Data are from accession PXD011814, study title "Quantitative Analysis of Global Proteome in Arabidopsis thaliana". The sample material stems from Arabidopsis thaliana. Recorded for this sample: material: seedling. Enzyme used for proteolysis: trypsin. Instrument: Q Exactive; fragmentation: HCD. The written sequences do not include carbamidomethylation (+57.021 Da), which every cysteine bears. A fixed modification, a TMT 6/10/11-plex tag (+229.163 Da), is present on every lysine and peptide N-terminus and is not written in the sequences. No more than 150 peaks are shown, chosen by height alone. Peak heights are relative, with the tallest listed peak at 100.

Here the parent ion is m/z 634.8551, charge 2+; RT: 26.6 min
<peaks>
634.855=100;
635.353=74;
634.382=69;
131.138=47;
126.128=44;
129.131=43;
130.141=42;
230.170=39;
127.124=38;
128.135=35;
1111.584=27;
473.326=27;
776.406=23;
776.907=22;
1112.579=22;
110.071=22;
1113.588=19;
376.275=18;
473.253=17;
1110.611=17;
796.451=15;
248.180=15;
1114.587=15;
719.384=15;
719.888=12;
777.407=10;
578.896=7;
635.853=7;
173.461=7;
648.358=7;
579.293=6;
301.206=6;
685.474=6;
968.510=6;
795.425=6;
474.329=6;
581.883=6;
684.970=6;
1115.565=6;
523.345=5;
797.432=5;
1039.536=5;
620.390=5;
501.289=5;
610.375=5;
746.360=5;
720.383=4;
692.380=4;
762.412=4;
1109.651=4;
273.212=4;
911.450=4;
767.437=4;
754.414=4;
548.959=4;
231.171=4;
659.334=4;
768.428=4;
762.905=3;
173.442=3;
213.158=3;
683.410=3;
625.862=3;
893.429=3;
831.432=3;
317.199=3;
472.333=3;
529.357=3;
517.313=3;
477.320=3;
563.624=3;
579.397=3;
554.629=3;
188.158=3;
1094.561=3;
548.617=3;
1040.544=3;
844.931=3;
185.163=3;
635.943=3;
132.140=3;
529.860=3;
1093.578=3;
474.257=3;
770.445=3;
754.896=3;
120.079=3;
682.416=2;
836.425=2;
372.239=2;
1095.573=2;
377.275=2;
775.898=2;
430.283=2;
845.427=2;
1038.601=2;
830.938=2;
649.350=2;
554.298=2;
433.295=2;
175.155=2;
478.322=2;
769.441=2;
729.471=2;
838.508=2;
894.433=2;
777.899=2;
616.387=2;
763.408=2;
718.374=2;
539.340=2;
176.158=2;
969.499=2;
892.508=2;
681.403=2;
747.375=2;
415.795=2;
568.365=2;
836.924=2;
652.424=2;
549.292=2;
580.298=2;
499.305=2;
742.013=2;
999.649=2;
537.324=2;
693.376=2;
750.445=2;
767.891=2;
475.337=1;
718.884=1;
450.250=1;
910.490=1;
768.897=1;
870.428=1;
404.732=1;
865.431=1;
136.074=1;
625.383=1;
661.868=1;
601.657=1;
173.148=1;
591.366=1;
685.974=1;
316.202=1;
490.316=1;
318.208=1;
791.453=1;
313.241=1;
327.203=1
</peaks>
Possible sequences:
1. AGDWSFK (95%)
Theoretical neutral mass: 1267.6967 Da | Precursor mass error: -0.8 ppm | Explained intensity: 49% | Residues the ladder does not order: G2-D3
Fragment matches: 120.08 (immonium F), 126.13 (tag reporter), 127.12 (tag reporter), 128.14 (tag reporter), 129.13 (tag reporter), 130.14 (tag reporter), 131.14 (tag reporter), 132.14 (tag reporter 13C), 230.17 (cleaved tag), 231.17 (cleaved tag 13C), 273.21 (a1), 301.21 (b1), 376.28 (y1), 377.28 (y1 13C), 473.25 (b3), 474.26 (b3 13C), 523.35 (y2), 610.38 (y3), 625.86 (prec-18^2), 634.86 (prec^2), 635.35 (prec^2 13C), 635.85 (prec^2 13C2), 659.33 (b4), 718.37 (a5), 746.36 (b5), 796.45 (y4), 893.43 (b6), 894.43 (b6 13C), 968.51 (y6)